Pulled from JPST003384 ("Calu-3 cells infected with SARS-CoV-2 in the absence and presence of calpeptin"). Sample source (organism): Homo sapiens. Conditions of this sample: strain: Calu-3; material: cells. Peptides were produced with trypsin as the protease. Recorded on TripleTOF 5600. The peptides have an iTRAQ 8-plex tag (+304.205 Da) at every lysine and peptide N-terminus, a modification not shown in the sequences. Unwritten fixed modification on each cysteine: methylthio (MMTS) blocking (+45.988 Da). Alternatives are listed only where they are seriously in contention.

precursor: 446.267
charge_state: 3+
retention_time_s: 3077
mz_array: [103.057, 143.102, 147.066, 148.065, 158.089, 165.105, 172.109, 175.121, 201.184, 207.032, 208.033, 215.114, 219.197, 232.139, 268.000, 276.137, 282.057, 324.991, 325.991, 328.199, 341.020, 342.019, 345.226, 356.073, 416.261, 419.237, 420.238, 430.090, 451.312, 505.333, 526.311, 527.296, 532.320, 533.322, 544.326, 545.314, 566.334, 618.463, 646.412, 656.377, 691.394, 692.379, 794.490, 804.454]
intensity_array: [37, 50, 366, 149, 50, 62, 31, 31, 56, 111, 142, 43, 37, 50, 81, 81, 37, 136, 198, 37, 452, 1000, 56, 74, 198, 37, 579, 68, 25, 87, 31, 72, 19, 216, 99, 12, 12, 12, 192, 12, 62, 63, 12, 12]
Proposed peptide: DLLFQALGR
Certainty: 0.99
Elemental formula: C54[13C]7H101N16[15N]O16; Cleavages seen: 8 of 8; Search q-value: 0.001; Protein: Phenylalanine--tRNA ligase beta subunit (FARSB, Q9NSD9); Species: Homo sapiens; Neutral mass: 1335.779 Da; Residues whose order the peaks leave open: none
Peak labels:
y1: 175.121
y2-NH3: 215.114
y2: 232.139
y3-NH3: 328.199
y3: 345.226
y4: 416.261
b1: 420.238
a2: 505.333
y5-NH3: 527.296
b2: 533.322
y5: 544.326
b3: 646.412
y6: 691.394